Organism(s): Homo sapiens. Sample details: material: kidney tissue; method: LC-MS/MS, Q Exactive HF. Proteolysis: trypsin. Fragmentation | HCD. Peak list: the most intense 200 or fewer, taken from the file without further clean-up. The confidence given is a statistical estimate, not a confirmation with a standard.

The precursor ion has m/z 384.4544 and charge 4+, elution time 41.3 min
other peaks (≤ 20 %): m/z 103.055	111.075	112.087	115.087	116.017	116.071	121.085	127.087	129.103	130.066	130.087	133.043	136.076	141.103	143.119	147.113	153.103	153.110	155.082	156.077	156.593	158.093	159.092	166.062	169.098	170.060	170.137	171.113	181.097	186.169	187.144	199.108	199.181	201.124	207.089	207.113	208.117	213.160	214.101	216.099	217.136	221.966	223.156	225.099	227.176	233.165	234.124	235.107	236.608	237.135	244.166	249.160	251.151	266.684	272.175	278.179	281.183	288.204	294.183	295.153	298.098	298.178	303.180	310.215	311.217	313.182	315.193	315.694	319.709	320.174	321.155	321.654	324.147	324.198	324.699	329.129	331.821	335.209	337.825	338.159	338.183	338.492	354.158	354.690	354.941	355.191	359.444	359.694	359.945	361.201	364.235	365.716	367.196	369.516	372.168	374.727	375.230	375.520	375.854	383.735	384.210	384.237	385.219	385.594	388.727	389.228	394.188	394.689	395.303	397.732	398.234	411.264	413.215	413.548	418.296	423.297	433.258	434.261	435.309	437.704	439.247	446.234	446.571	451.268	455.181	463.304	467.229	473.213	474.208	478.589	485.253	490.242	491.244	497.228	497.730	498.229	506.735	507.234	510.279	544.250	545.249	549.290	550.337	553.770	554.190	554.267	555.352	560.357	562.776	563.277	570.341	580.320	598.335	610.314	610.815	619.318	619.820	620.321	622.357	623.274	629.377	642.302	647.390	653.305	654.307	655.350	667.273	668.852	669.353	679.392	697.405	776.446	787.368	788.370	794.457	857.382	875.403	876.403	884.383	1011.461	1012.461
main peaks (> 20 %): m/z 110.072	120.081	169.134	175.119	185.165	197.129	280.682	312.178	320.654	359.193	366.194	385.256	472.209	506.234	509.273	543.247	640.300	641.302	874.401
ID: TPVLIHSFPAC[Carbamidomethyl]HR
Confidence in the match: almost certain, 99%
Molecular formula: C69H107N21O17S | Error: +0.7 ppm | Intensity explained: 68% | Bonds covered: 12 of 12 | Neutral mass: 1533.788 Da | Residues whose order the peaks leave open: none
Peak labels:
  175.119 y1
  312.178 y2
  156.593 y2^2
  472.209 y3
  236.608 y3^2
  543.247 y4
  640.300 y5
  320.654 y5^2
  787.368 y6
  394.188 y6^2
  874.401 y7
  437.704 y7^2
  1011.461 y8
  506.234 y8^2
  337.825 y8^3
  562.776 y9^2
  375.520 y9^3
  619.318 y10^2
  413.215 y10^3
  668.852 y11^2
  446.234 y11^3
  478.589 y12^3
  359.193 y12^4
  199.108 b2
  298.178 b3
  411.264 b4
  158.093 y1-NH3
  295.153 y2-NH3
  455.181 y3-NH3
  623.274 y5-NH3
  857.382 y7-NH3
  497.228 y8-H2O^2
  553.770 y9-H2O^2
  610.314 y10-H2O^2
  181.097 b2-H2O
  365.716 b7-H2O^2
  439.247 b8-H2O^2
  171.113 a2
  141.103 int(PA-CO)
  169.098 int(PA)
  169.134 int(PV-CO)
  185.165 int(VL-CO)
  197.129 int(PV)
  199.181 int(LI-CO)
  207.089 int(HS-H2O)
  207.113 int(SF-CO)
  213.160 int(VL)
  223.156 int(IH-CO)
  225.099 int(HS)
  227.176 int(LI)
  235.107 int(SF)
  251.151 int(IH)
  298.098 int(C[Carbamidomethyl]H)
  310.215 int(PVL)
  320.174 int(IHS-H2O)
  329.129 int(PAC[Carbamidomethyl])
  338.183 int(IHS)
  354.158 int(HSF-H2O)
  364.235 int(LIH)
  372.168 int(HSF)
  423.297 int(PVLI)
  451.268 int(LIHS)
  463.304 int(VLIH)
  485.253 int(IHSF)
  560.357 int(PVLIH)
  647.390 int(PVLIHS)
  110.072 imm(H)
  112.087 imm(R-NH3)
  120.081 imm(F)
  133.043 imm(C(cam))
  111.075 imm(H) isotope
  121.085 imm(F) isotope
  170.137 int(PV-CO) isotope
  186.169 int(VL-CO) isotope
  208.117 int(SF-CO) isotope
  311.217 int(PVL) isotope
  313.182 y2 isotope
  321.155 y5^2 isotope
  321.654 y5^2 2nd isotope
  338.159 y8^3 isotope
  338.492 y8^3 2nd isotope
  359.444 y12^4 isotope
  359.694 y12^4 2nd isotope
  359.945 y12^4 3rd isotope
  375.854 y9^3 isotope
  394.689 y6^2 isotope
  413.548 y10^3 isotope
  446.571 y11^3 isotope
  473.213 y3 isotope
  497.730 y8-H2O^2 isotope
  498.229 y8-H2O^2 2nd isotope
  506.735 y8^2 isotope
  507.234 y8^2 2nd isotope
  544.250 y4 isotope
  545.249 y4 2nd isotope
  554.267 y9-H2O^2 isotope
  563.277 y9^2 isotope
  610.815 y10-H2O^2 isotope
  619.820 y10^2 isotope
  620.321 y10^2 2nd isotope
  641.302 y5 isotope
  642.302 y5 2nd isotope
  669.353 y11^2 isotope
  788.370 y6 isotope
  875.403 y7 isotope
  876.403 y7 2nd isotope
  1012.461 y8 isotope